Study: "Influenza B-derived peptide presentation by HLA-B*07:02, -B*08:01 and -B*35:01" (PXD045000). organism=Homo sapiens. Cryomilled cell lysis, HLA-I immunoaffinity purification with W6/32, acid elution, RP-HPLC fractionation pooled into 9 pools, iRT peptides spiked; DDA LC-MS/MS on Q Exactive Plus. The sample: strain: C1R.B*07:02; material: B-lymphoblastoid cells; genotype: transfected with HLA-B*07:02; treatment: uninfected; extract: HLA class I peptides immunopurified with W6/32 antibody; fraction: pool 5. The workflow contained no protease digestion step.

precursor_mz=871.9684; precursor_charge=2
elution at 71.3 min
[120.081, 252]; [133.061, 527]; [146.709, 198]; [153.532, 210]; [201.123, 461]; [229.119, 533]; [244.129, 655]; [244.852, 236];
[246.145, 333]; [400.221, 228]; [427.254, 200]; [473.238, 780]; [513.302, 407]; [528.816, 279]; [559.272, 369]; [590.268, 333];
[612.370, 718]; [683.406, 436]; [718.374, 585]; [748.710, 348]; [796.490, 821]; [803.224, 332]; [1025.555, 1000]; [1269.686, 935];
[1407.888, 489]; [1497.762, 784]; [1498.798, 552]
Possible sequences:
- GKVDIVAINDPFIDLN (prob. 0.99)
Mods: none | Calculated monoisotopic mass: 1741.9251 Da | Error: -1.6 ppm | Precursor neutral mass: 1741.922 Da
Identified fragments: 120.081 imm(F), 133.061 y1+, 229.119 y2-NH3+, 246.145 y2+, 400.221 b4+, 427.254 internal VDIV, 473.238 internal DPFI, 513.302 b5+, 612.370 b6+, 683.406 b7+, 718.374 y6+, 796.490 b8+, 1025.555 b10+, 1269.686 b12+